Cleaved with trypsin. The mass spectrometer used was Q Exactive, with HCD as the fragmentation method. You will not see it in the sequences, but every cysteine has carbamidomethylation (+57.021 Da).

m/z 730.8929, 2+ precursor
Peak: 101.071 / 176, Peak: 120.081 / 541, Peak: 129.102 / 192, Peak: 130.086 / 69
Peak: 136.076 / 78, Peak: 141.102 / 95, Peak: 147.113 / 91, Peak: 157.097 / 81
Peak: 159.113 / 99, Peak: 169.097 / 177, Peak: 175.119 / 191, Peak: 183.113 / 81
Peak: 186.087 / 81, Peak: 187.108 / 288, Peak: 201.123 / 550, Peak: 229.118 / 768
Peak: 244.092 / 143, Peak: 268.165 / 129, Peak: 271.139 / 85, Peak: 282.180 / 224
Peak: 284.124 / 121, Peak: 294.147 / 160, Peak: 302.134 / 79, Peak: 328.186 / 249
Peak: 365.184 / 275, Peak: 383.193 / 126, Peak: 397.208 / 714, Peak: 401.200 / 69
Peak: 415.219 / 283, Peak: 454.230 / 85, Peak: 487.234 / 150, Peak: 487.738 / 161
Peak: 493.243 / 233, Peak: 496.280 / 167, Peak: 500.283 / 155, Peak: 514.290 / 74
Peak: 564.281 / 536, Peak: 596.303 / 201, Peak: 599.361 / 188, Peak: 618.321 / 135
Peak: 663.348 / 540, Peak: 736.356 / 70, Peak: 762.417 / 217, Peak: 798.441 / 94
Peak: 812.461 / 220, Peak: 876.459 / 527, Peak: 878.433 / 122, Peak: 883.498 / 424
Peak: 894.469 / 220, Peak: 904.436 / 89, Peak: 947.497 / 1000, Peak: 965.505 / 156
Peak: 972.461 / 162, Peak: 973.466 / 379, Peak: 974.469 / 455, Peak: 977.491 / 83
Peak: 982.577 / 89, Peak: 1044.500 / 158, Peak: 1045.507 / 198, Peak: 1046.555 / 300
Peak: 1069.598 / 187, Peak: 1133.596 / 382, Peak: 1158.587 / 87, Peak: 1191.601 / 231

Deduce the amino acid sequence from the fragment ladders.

The neutral mass of the precursor (m/z 730.8929, 2+) is 1459.771 Da.

y series, read from the C-terminus, beginning at water plus a proton (19.018):
y1 147.113: +128.095 = K
y2 294.147: +147.034 = M(+15.99)
y3 365.184: +71.037 = A
y4 493.243: +128.059 = Q
y5 564.281: +71.038 = A
y6 663.348: +99.067 = V
y7 762.417: +99.069 = V
y8 876.459: +114.042 = N
y9 947.497: +71.038 = A
y? 1133.596: +186.099 = a gap that could be W, or S + V
From the final y ion to the whole peptide (MH+): 327.18 = an unresolved gap

b series read N-terminus first; origin at a proton (1.007):
b2 229.118: +228.111 = a gap that could be D + L/I, or E + V, or M + P
b3 328.186: +99.068 = V
b4 415.219: +87.033 = S
b5 514.290: +99.071 = V
b? 798.441: +284.151 = a gap that could be Q + R

That gives [gap 228.111]VSVANVVAQAM(ox)K; these steps do not settle the rest.

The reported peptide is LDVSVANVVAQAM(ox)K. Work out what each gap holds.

LD accounts for the 228.111 gap (calc. 228.111).
Whole peptide: calculated 1459.770 Da, measured 1459.771.

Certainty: very strong, 99%
Matched peaks: 101.071: imm Q; 129.102: y(1)-H2O; 130.086: y(1)-NH3; 147.113: y(1); 159.113: int. VS-CO; 169.097: int. VS-H2O; 186.087: int. AN; 187.108: int. VS; 201.123: a(2); 229.118: b(2); 271.139: int. AQA; 284.124: int. DVS-H2O; 294.147: y(2); 302.134: int. DVS; 328.186: b(3); 365.184: y(3); 397.208: b(4)-H2O; 401.200: int. DVSV; 415.219: b(4); 493.243: y(4); 496.280: b(5)-H2O; 500.283: y(5)-CH4SO; 514.290: b(5); 564.281: y(5); 663.348: y(6); 762.417: y(7); 798.441: b(8); 812.461: y(8)-CH4SO; 876.459: y(8); 883.498: y(9)-CH4SO; 947.497: y(9); 1069.598: y(11)-CH4SO; 1133.596: y(11)